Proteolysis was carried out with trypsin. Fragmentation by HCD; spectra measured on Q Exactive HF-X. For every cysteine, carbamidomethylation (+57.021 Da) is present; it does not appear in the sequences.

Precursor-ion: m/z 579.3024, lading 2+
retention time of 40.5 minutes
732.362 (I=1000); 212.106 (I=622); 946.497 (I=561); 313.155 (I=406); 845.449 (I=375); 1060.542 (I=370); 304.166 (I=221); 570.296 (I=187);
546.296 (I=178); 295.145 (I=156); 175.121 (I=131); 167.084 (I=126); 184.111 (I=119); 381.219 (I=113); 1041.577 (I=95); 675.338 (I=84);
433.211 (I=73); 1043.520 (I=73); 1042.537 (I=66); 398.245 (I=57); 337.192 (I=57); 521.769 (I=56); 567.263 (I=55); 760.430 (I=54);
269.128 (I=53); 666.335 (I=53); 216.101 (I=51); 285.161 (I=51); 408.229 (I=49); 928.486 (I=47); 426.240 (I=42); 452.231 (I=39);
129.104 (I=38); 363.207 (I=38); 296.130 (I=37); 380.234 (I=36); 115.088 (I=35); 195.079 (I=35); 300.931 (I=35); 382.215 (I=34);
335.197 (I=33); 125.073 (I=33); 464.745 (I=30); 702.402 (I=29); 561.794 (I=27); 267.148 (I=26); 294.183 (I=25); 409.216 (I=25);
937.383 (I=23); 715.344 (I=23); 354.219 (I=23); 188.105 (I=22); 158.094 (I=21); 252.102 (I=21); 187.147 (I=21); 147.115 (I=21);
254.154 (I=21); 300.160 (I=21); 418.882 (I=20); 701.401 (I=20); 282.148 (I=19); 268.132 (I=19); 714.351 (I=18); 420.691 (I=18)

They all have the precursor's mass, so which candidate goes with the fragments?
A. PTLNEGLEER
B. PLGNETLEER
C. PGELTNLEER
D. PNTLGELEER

D

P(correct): 0.99
Peak assignments: 158.094 -> y1-NH3, 175.121 -> y1, 184.111 -> a2, 188.105 -> int. NT-CO, 195.079 -> b2-NH3, 212.106 -> b2, 216.101 -> int. NT, 282.148 -> int. LGE-H2O, 285.161 -> a3, 295.145 -> b3-H2O, 296.130 -> b3-NH3, 300.160 -> int. LGE, 304.166 -> y2, 313.155 -> b3, 398.245 -> a4, 408.229 -> b4-H2O, 409.216 -> b4-NH3, 426.240 -> b4, 433.211 -> y3, 464.745 -> y8-H2O²⁺, 521.769 -> y9-H2O²⁺, 546.296 -> y4, 570.296 -> precursor-H2O²⁺, 675.338 -> y5, 714.351 -> y6-H2O, 732.362 -> y6, 845.449 -> y7, 928.486 -> y8-H2O, 946.497 -> y8, 1042.537 -> y9-H2O, 1043.520 -> y9-NH3, 1060.542 -> y9